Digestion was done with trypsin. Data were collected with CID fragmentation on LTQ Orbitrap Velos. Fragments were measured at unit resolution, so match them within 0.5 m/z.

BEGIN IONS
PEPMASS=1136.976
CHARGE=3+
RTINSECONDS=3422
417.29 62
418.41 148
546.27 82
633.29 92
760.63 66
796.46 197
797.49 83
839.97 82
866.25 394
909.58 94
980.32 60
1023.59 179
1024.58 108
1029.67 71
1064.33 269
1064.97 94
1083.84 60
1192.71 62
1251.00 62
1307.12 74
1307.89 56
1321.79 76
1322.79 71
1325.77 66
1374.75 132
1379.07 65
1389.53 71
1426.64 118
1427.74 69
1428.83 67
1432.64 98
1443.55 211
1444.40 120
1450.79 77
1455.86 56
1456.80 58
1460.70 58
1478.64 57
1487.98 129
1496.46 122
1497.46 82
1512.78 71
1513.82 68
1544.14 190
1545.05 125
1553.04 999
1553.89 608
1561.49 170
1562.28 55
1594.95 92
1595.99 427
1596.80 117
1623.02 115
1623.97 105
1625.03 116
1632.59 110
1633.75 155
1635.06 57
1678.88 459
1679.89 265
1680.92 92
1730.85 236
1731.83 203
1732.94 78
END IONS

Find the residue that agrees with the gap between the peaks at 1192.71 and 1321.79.
The observed gap, 129.08, agrees with the residue mass of glutamate (E), 129.04.

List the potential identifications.
  (+304.21)-LQTLK(+304.21)EELDFQK(+304.21)NIYSEELR (99%)

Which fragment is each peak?
417.29  y3 +ELR
546.27  y4 +E
633.29  y5 +S
796.46  y6 +Y
909.58  y7 +I
1023.59  y8 +N
1455.86  y9 +K(+304.21)
1730.85  y11 +FQ
866.25  y11(2+)
980.32  y13(2+) +LD
1496.46  y19(2+)
418.41  b1 +(+304.21)-L
760.63  b4 +QTL
1192.71  b5 +K(+304.21)
1321.79  b6 +E
1450.79  b7 +E
1678.88  b9 +LD
839.97  b9(2+)
1251.00  b13(2+)
1561.49  b18(2+)
1432.64  y18(2+) or b16(2+)
1487.98  b17-H2O(2+) or y19-NH3(2+)
797.49  y6 M+1
1024.58  y8 M+1
1322.79  b6 M+1
1456.80  y9 M+1
1679.89  b9 M+1
1731.83  y11 M+1

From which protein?
Prelamin-A/C (Lmna, P48679, Rattus norvegicus), residues 197 to 216 (shared; other genes: 1).

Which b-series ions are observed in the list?
b1, b4, b5, b6, b7, b9, b13 and b18.